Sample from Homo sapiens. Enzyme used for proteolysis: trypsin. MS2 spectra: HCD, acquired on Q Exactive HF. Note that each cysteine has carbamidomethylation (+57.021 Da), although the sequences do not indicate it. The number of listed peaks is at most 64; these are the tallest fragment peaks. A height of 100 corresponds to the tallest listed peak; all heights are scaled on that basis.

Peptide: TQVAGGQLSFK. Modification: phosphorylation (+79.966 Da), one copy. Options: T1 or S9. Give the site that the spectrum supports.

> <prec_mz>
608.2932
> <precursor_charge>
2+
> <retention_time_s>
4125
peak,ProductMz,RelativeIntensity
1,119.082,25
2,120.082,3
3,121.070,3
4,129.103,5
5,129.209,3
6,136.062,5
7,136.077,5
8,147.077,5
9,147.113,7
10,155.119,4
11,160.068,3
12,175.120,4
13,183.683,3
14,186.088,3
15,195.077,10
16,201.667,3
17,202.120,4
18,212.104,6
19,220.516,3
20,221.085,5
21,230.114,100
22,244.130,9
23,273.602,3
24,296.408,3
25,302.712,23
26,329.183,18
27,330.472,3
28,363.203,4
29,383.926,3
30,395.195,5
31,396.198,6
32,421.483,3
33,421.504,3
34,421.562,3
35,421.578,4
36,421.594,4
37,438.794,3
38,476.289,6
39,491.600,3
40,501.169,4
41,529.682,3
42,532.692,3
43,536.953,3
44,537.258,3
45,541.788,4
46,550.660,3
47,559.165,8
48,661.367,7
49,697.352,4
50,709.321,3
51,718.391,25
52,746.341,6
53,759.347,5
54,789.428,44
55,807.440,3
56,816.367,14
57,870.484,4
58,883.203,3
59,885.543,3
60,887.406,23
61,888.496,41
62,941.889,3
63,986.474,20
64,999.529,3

So it is S9: TQVAGGQLS[Phospho]FK. Agreement with b2+ at 230.114, y8+ at 887.406 and y9+ at 986.474 is found for S9 but not for T1.

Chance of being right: 0.99
Annotated peaks: b2+ 230.114, y8-H3PO4+ 789.428, y9-H3PO4+ 888.496, y7-H3PO4+ 718.391, y8+ 887.406, y9+ 986.474, b3+ 329.183, y7+ 816.367, y1+ 147.113, y6-H3PO4+ 661.367, b2-H2O+ 212.104, y4-H3PO4+ 476.289, y1-H2O+ 129.103, y6+ 759.347, y3-H3PO4+ 363.203, a2+ 202.120, int GQ 186.088, immonium F 120.082